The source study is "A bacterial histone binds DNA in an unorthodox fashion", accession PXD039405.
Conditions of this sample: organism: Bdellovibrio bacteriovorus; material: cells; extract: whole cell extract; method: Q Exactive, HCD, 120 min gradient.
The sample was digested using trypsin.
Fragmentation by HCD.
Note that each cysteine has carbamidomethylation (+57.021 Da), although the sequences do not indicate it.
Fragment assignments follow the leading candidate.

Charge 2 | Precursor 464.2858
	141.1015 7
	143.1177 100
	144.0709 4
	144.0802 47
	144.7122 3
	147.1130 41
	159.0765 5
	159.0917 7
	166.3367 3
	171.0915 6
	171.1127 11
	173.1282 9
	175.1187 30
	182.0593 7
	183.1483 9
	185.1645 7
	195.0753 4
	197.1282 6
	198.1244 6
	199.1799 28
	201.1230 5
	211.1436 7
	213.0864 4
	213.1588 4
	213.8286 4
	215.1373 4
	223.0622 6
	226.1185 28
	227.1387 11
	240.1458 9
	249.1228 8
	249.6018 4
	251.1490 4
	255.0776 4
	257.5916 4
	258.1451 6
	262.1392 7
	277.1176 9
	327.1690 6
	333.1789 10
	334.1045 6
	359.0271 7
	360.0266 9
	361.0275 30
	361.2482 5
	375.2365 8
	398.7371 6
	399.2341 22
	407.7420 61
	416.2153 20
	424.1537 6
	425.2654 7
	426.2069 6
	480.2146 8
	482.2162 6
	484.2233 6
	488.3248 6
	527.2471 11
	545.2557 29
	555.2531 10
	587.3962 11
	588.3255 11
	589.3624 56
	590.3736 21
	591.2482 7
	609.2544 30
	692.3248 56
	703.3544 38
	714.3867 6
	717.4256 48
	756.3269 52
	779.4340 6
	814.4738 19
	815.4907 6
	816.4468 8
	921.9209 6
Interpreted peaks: 175.1187 [y1], 183.1483 [a2], 211.1436 [b2], 375.2365 [y3], 398.7371 [y7-H2O 2+], 399.2341 [y7-NH3 2+], 407.7420 [y7 2+], 488.3248 [y4], 589.3624 [y5], 717.4256 [y6], 814.4738 [y7]
Best hit: IPQTILSR
Chance of being right: 99%
Formula: C41H74N12O12 | Calculated mass: 926.5549 Da | Share of listed intensity explained: 24% | From protein: DNA polymerase III subunit gamma/tau (dnaX, A0A1Z3N453) | Order not shown by the fragments: L6-S7